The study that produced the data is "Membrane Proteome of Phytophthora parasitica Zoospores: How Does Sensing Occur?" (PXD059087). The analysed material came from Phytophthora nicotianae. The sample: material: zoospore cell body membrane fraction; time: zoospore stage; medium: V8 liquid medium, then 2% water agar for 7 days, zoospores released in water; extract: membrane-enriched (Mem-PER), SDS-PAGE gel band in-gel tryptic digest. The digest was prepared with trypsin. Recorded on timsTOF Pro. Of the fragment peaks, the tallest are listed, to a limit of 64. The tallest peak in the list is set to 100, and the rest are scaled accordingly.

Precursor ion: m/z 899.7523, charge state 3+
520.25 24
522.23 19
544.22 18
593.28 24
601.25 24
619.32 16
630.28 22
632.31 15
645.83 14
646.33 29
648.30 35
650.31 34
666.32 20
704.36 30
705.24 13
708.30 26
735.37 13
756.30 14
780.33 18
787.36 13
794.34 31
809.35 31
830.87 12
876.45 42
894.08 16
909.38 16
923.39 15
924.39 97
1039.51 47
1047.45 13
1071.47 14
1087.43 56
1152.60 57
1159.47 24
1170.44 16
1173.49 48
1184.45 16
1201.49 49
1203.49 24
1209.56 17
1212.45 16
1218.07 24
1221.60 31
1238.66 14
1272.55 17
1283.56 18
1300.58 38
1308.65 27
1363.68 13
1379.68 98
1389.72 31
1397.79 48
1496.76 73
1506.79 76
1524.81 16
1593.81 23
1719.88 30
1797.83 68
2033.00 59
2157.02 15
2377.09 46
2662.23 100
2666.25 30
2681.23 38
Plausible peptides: {"VYGAGTTPLYLTSTVSYESNANSC[Propionamide]K": "35%"}
Ion assignments: 522.23 [y4] | 593.28 [y5] | 632.31 [b7-H2O] | 650.31 [b7] | 794.34 [y7] | 894.08 [precursor-NH3+++] | 923.39 [y8] | 1173.49 [y10] | 1209.56 [y23-NH3++] | 1218.07 [y23++] | 1272.55 [y11] | 1506.79 [b15-H2O] | 1524.81 [b15] | 1593.81 [b16-H2O] | 2377.09 [b23]